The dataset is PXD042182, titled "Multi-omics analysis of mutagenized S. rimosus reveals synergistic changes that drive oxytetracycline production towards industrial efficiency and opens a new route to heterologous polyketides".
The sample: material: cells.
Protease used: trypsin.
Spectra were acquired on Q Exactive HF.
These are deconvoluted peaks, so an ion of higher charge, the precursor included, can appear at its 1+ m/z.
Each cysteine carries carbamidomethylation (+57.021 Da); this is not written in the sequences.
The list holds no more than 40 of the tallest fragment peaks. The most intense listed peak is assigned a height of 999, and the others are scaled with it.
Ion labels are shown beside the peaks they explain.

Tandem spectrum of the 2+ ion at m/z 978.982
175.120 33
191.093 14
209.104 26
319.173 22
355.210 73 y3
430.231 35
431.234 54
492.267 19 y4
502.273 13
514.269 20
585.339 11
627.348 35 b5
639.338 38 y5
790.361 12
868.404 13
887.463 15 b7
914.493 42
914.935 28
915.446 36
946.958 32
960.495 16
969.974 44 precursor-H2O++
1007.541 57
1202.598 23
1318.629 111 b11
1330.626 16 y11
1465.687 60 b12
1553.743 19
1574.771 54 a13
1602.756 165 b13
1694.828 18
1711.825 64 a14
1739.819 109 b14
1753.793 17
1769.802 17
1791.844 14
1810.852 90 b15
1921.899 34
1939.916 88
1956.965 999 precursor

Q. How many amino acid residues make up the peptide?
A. It contains 16 residues.

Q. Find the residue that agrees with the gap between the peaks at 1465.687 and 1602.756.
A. Gap: 137.069 | Match: histidine (H) | Residue mass: 137.059

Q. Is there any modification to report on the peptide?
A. No, nothing to report.

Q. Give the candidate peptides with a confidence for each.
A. RVEELPYSQTDFHHAK - confident, 99%

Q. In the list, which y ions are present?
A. y3, y4, y5 and y11.

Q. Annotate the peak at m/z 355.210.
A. m/z 355.210 is y3: the last 3 residues (HAK), charge 1+.

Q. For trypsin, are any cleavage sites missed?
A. Missed sites: 1, after R1.